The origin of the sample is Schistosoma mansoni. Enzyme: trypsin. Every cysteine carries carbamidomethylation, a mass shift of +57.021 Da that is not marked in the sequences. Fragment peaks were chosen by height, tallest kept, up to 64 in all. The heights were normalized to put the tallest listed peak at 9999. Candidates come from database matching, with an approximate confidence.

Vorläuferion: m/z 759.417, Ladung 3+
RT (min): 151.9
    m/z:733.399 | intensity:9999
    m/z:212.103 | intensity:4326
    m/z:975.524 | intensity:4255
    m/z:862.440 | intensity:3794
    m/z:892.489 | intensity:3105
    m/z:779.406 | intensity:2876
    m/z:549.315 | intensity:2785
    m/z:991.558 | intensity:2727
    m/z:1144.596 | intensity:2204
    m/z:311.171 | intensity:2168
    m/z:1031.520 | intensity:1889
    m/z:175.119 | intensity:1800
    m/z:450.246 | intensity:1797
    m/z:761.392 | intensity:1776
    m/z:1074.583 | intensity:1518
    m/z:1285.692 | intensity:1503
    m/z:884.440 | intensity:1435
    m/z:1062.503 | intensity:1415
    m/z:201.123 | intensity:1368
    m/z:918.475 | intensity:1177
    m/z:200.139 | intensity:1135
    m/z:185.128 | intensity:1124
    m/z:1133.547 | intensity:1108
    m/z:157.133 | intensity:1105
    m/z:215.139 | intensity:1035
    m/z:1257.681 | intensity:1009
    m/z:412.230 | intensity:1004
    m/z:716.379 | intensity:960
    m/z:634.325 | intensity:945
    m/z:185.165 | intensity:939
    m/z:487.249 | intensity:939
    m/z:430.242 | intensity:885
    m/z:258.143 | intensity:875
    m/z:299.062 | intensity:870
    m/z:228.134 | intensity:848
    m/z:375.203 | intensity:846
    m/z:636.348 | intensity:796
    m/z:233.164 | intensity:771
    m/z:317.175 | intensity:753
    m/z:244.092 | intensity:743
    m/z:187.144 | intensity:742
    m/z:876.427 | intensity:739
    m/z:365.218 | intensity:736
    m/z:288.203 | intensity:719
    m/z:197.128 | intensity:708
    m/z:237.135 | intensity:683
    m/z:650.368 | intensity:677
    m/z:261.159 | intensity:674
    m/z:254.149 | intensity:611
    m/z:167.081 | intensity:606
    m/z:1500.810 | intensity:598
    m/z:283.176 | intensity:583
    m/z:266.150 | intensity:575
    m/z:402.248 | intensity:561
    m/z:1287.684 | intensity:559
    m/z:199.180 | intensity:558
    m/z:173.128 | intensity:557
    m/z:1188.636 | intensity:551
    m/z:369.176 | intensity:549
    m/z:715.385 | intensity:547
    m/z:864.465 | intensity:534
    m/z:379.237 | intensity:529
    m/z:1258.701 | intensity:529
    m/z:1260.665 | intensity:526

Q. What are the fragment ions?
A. 175.119 -> y1 +R, 402.248 -> y4 +GIG, 636.348 -> y6 +SF, 733.399 -> y7 +P, 862.440 -> y8 +E, 975.524 -> y9 +I, 1074.583 -> y10 +V, 1188.636 -> y11 +N, 1285.692 -> y12 +P, 450.246 -> b4, 549.315 -> b5 +V, 650.368 -> b6 +T, 779.406 -> b7 +E, 892.489 -> b8 +I, 991.558 -> b9 +V, 864.465 -> b16²⁺, 715.385 -> y7-H2O, 716.379 -> y7-NH3, 317.175 -> b6-NH3²⁺, 761.392 -> b7-H2O, 173.128 -> internal VT-CO, 197.128 -> internal VP, 201.123 -> internal VT, 212.103 -> internal PN, 228.134 -> internal GIG, 237.135 -> internal VH, 311.171 -> internal VPN, 375.203 -> internal FGIG

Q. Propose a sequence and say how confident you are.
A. NVVHVTEIVPNVIEPSFGIGR, 99%